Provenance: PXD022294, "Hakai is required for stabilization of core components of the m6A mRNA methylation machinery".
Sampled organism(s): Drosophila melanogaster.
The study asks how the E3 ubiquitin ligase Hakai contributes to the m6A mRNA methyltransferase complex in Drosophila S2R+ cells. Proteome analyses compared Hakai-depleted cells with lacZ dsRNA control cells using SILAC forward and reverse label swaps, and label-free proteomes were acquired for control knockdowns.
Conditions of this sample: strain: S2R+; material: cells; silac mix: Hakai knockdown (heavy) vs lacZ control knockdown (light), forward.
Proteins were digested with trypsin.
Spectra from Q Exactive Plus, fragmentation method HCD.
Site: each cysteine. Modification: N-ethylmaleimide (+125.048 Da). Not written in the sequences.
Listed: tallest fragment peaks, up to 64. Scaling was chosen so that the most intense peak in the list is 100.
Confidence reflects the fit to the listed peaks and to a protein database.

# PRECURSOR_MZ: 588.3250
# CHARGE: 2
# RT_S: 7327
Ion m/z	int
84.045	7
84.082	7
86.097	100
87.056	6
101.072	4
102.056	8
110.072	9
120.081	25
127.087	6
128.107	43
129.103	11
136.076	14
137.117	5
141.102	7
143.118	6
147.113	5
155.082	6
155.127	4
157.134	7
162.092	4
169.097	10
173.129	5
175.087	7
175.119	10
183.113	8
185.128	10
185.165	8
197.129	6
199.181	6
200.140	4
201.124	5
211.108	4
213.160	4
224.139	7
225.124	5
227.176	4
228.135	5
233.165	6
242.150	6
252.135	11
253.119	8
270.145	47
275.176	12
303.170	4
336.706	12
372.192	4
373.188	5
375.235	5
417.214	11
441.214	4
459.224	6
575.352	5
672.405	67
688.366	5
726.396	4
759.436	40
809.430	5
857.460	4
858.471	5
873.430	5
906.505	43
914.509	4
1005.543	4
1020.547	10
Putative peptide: [Acetyl]-INFSPSISLR
Estimated probability: 75%
Other possibilities: other 25%
Observed mass: 1174.635 Da
Assignments:
86.10: L/I immonium
87.06: N immonium
120.08: F immonium
128.11: a1
173.13: SI-28 internal
175.12: y1
183.11: SI-18 internal
201.12: SI internal
242.15: a2
252.14: b2-18
253.12: b2-17
270.15: b2
336.71: y6^2
375.24: y3
417.21: b3
575.35: y5
672.41: y6
759.44: y7
906.51: y8
1020.55: y9